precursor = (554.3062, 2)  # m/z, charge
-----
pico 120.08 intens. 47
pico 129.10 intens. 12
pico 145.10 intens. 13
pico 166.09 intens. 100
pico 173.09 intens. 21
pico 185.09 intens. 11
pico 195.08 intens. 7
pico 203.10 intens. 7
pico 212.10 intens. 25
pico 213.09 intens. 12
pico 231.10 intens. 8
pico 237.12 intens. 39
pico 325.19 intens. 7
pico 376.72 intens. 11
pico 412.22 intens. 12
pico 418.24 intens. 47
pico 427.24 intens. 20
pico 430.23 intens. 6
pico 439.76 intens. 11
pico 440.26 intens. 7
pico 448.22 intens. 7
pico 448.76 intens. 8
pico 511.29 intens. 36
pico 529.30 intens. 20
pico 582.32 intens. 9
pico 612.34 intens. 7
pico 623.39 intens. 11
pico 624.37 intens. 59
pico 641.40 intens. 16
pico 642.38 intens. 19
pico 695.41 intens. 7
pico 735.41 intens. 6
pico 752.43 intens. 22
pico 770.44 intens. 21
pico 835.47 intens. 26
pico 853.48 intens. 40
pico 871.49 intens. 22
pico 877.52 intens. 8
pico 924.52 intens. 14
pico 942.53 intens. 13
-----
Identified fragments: y1 +F 166.09; y2 +A 237.12; y8 877.52; b2 +ET 231.10; b4 +AK 430.23; b5 +V 529.30; b6 +I 642.38; b7 +Q 770.44; b8 +T 871.49; b9 +A 942.53; y4-18 448.22; b2-18 213.09; b4-18 412.22; b5-18 511.29; b6-18 624.37; b7-18 752.43; b7-18^2 376.72; b8-18 853.48; b8-18^2 427.24; b9-18 924.52; a2 203.10; int(TA-28) 145.10; int(TA) 173.09; imm(F) 120.08
Candidates, best first: {"ETAKVIQTAF": "99%"}
Molecular formula: C50H82N12O16 | Calculated mass: 1106.5972 Da | Matched intensity: 72% | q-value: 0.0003 | Protein match: Cholesteryl ester transfer protein (CETP, P11597) | Organism: Homo sapiens | Observed mass: 1106.598 Da

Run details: organism=Homo sapiens. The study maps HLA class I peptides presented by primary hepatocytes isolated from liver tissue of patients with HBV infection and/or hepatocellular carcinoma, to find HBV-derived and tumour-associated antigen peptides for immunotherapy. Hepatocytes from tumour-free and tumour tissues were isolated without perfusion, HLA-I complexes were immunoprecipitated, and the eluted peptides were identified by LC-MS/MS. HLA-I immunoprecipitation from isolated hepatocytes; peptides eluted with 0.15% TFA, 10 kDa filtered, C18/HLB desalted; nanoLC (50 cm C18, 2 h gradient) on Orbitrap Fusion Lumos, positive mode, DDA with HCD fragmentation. Sample details: extract: HLA-I bound peptides (immunoprecipitation). No protease was used to prepare these peptides. How were the spectra acquired? On Orbitrap Fusion Lumos, using HCD.